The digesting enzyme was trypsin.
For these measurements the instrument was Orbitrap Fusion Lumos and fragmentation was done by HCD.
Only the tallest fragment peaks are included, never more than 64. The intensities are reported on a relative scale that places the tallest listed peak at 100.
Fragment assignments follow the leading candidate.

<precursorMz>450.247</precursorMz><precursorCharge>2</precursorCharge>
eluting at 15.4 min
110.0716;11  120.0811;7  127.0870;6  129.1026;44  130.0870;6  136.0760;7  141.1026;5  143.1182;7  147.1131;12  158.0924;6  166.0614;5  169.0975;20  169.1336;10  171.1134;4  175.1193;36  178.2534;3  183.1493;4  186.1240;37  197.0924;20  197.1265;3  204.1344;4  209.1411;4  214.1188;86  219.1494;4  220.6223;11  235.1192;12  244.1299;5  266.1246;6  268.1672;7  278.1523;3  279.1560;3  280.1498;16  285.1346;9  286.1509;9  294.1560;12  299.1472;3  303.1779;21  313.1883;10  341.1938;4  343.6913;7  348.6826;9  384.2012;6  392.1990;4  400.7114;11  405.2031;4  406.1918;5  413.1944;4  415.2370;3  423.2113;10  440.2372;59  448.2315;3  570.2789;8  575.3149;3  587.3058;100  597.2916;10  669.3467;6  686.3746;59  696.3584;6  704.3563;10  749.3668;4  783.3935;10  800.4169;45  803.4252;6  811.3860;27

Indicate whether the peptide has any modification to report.
Nope.

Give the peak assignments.
110.0716 (imm. H) | 120.0811 (imm. F) | 158.0924 (y1-17) | 175.1193 (y1) | 186.1240 (a2) | 197.0924 (b2-17) | 214.1188 (b2) | 266.1246 (HQ internal) | 285.1346 (FH internal) | 286.1509 (y2-17) | 294.1560 (y4^2) | 303.1779 (y2) | 313.1883 (b3) | 343.6913 (y5^2) | 384.2012 (VFH internal) | 392.1990 (y6-17^2) | 400.7114 (y6^2) | 413.1944 (FHQ internal) | 423.2113 (y3-17) | 440.2372 (y3) | 570.2789 (y4-17) | 587.3058 (y4) | 669.3467 (y5-17) | 686.3746 (y5) | 783.3935 (y6-17) | 800.4169 (y6)

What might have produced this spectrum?
VNVFHQR
Confidence: 0.99